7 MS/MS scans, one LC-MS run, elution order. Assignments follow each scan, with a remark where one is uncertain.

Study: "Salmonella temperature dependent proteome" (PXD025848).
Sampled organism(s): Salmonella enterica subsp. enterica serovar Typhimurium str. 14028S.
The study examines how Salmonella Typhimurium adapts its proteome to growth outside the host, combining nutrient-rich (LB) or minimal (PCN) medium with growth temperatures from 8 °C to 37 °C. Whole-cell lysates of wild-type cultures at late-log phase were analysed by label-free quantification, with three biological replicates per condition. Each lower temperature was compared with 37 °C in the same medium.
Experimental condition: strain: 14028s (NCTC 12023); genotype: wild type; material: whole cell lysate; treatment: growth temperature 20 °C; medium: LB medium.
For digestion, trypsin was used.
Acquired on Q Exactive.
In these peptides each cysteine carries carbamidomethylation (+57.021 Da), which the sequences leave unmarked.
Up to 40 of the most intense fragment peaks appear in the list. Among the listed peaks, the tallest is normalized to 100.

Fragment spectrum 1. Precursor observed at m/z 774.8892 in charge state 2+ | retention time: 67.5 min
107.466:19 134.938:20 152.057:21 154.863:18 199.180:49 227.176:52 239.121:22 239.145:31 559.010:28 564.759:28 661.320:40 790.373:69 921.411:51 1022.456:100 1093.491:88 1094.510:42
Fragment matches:
199.180,a2
227.176,b2
661.320,y6
790.373,y7
921.411,y8
1022.456,y9
1093.491,y10
Call: ILTQATMENTAEAR
Assignment confidence: highly likely, 90%
Backbone bonds with an ion: 6 of 13
Observed mass: 1547.764 Da
Residues the ladder does not order: T3-Q4, N9-R14

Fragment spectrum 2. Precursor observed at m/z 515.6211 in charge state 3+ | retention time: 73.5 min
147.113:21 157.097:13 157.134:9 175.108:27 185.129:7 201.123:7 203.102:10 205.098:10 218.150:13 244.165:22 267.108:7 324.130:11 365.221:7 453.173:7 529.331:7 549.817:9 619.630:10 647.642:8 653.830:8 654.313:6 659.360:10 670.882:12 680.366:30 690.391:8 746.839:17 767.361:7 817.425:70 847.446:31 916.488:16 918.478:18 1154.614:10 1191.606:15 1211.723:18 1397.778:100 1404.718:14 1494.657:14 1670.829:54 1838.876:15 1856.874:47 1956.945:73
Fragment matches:
147.113,y1
205.098,b2
244.165,y2
529.331,y5
549.817,y10++
670.882,y12++
690.391,y13-H2O++
1211.723,y11
1397.778,y13
Call: FGEIEQRGVALTPK
Assignment confidence: almost certain, 99%
Backbone bonds with an ion: 7 of 13
Observed mass: 1543.841 Da
Residues the ladder does not order: E5-V9, A10-T12
Likely interfering peptide: TTGEHEVNFQVHSEVFAK [z=4] - b2 203.102, y2 218.150, y3 365.221, y6 680.366, y7 817.425, y8 916.488, y14 1670.829

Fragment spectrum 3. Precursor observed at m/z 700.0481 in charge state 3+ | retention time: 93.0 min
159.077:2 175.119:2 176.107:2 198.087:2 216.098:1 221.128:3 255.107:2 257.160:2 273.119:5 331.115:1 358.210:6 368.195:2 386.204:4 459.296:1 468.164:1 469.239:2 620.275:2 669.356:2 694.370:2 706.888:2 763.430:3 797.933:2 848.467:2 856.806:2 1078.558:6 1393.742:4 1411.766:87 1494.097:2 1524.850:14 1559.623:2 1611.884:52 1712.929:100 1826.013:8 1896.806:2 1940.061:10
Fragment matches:
159.077,b2
175.119,y1
198.087,b3-H2O
216.098,b3
255.107,b4-H2O
273.119,b4
358.210,a5
368.195,b5-H2O
386.204,b5
469.239,b6-H2O
669.356,b8-H2O
694.370,precursor-NH3+++
797.933,y15-NH3++
1393.742,y13-H2O
1411.766,y13
1524.850,y14
1611.884,y15
1712.929,y16
1826.013,y17
1940.061,y19
Call: TGGGLTSLPANEATLAARIER
Assignment confidence: highly likely, 90%
Backbone bonds with an ion: 8 of 20
Observed mass: 2097.122 Da
Residues the ladder does not order: T1-G2, P9-E20

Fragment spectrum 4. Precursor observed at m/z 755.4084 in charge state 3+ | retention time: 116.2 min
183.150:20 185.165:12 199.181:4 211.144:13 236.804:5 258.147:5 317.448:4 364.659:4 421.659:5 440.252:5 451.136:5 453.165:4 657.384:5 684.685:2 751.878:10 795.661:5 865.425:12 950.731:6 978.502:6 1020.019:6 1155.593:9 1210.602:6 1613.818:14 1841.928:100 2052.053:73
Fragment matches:
183.150,LP-CO internal
185.165,a2
211.144,LP internal
258.147,y2-NH3
684.685,y16+++
1613.818,y12
1841.928,y14
2052.053,y16
Call: VLPIIDWDNRTVYQYLQK
Assignment confidence: about even, 60%
Observed mass: 2263.203 Da

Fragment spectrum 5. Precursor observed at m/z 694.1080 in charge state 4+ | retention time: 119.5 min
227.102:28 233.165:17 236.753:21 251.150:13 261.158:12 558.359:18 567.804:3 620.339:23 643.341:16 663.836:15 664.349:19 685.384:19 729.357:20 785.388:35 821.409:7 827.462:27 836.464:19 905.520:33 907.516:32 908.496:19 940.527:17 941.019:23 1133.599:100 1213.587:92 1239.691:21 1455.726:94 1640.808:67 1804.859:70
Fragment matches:
227.102,PE internal
251.150,b2
558.359,y6
663.836,b11++
785.388,b13++
836.464,y8
907.516,y9
1133.599,y11
1213.587,b10
1455.726,b12
1640.808,b14
Call: IHYREQITDGLENAPEAFMGLLAGK
Assignment confidence: highly likely, 90%
Backbone bonds with an ion: 9 of 24
Observed mass: 2772.403 Da
Residues the ladder does not order: I1-H2, Y3-G10, P15-E16, F18-M19, G20-K25

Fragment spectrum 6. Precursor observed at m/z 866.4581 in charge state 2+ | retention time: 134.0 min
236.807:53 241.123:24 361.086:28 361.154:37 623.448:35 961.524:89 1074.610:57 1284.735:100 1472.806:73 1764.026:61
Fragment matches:
361.154,b3
961.524,y8
1074.610,y9
1284.735,y11
1472.806,y13
Call: MQTSPLLTQLMEALR
Assignment confidence: highly likely, 90%
Backbone bonds with an ion: 5 of 14
Observed mass: 1730.902 Da
Residues the ladder does not order: M1-Q2, P5-L6, T8-R15

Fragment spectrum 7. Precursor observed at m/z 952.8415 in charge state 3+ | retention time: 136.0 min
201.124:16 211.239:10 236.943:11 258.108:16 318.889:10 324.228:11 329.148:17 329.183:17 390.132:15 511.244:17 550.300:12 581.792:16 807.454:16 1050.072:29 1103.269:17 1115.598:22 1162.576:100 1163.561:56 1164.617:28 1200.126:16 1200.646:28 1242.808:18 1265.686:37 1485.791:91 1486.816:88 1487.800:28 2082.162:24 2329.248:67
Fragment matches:
201.124,b2
324.228,PIL internal
329.148,QEA internal
329.183,b3
390.132,MEE internal
511.244,b5-H2O
581.792,y10++
807.454,y14++
1162.576,y10
1164.617,y20++
1485.791,y13
Call: SLQEAVMEEIIKPILPSEWLNTSTK
Assignment confidence: highly likely, 90%
Backbone bonds with an ion: 6 of 24
Observed mass: 2855.503 Da
Residues the ladder does not order: S1-L2, E4-A5, V6-I11, P13-L15, P16-K25